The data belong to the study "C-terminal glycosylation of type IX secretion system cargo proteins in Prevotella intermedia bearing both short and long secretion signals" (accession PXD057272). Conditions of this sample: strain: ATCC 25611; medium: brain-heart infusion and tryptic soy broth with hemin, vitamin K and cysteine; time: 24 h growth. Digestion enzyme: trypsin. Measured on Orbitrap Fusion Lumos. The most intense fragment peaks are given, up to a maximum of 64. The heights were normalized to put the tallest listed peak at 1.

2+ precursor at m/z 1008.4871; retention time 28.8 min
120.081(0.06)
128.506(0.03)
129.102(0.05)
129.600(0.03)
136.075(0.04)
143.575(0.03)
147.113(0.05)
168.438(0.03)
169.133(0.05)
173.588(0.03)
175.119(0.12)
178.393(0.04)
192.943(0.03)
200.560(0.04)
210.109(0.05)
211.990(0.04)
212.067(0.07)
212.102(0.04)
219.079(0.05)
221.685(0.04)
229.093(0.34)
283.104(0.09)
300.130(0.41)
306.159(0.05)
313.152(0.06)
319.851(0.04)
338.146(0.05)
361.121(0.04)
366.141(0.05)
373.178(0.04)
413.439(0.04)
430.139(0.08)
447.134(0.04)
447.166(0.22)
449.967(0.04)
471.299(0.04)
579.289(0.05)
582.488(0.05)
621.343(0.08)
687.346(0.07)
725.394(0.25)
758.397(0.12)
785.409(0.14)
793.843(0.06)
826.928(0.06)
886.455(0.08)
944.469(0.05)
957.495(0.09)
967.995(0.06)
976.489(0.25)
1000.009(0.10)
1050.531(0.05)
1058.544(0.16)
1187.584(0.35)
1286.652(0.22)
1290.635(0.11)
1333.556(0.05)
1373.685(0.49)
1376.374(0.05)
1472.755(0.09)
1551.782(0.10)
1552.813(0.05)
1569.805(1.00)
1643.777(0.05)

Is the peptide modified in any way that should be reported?
Yes: oxidation on M4.

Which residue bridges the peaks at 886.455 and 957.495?
The spacing of 71.040 matches alanine (A), whose residue mass is 71.037.

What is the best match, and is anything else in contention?
NNAM(+15.99)PVSVETAQHTTIMR
Assignment confidence: 99%

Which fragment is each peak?
y1	175.119
b2-NH3	212.067
int(AM(+15.99))	219.079
b2	229.093
b3-NH3	283.104
b3	300.130
y2	306.159
b4-NH3	430.139
b4	447.166
b6-CH4SO	579.289
y5	621.343
y12^2	687.346
y6	758.397
y14^2	785.409
y7	886.455
y8	957.495
prec-CH4SO^2	976.489
y9	1058.544
y10	1187.584
y11	1286.652
y12	1373.685
y13	1472.755
y14-H2O	1551.782
y14	1569.805

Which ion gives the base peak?
You are looking at y14 at m/z 1569.805, which corresponds to the last 14 residues (PVSVETAQHTTIMR), charge 1+.